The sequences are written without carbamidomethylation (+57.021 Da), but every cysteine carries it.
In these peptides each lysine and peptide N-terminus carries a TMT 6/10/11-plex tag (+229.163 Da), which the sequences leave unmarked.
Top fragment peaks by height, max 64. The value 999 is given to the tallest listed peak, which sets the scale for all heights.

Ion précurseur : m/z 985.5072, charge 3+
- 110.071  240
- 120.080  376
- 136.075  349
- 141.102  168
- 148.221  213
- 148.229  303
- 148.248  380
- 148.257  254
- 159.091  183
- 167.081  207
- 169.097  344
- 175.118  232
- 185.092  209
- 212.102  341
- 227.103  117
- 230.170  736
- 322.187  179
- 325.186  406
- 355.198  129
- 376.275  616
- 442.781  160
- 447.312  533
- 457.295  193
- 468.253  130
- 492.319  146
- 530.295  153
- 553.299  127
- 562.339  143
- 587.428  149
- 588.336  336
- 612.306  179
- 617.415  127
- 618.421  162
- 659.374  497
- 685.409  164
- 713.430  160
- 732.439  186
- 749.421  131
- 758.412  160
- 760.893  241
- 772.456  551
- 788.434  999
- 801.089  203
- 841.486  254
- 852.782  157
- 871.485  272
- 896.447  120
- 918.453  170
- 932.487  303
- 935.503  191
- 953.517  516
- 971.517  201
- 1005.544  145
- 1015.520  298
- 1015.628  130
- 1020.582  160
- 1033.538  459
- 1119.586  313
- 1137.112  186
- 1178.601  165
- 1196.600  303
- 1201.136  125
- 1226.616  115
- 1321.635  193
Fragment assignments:
* 376.275 = y1 +K
* 447.312 = y2 +A
* 562.339 = y3 +D
* 788.434 = y5 +PE
* 935.503 = y6 +F
* 468.253 = y6++
* 1119.586 = y8 +PS
* 1321.635 = y10 +DS
* 457.295 = b2 +QV
* 588.336 = b3 +M
* 659.374 = b4 +A
* 772.456 = b5 +L
* 932.487 = b6 +C
* 1033.538 = b7 +T
* 1196.600 = b8 +Y
* 1015.520 = b7-H2O
* 1005.544 = a7
* 167.081 = SP-H2O internal
* 185.092 = SP internal
* 212.102 = PN internal
* 227.103 = PE internal
* 325.186 = PNL internal
* 553.299 = PNLLD internal
* 120.080 = imm(F)
* 136.075 = imm(Y)
* 230.170 = whole tag
Proposed peptide: QVMALCTYPNLLDSPSFPEDAK
Posterior probability: 99%
Alternatives: none
Modifications: only the fixed ones
Mass error: +0.9 ppm
Explained intensity: 55%
Cleavages seen: 14 of 21
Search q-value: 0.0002
Protein's organism: Felis catus
Order not shown by the fragments: Q1-V2, P9-L12, D13-S14, P15-S16, P18-E19

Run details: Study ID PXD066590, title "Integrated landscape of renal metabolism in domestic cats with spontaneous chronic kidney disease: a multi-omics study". The sample derives from Felis catus. Sample conditions: material: kidney cortex. enzyme=trypsin. Note that the instrument was Orbitrap Fusion Lumos.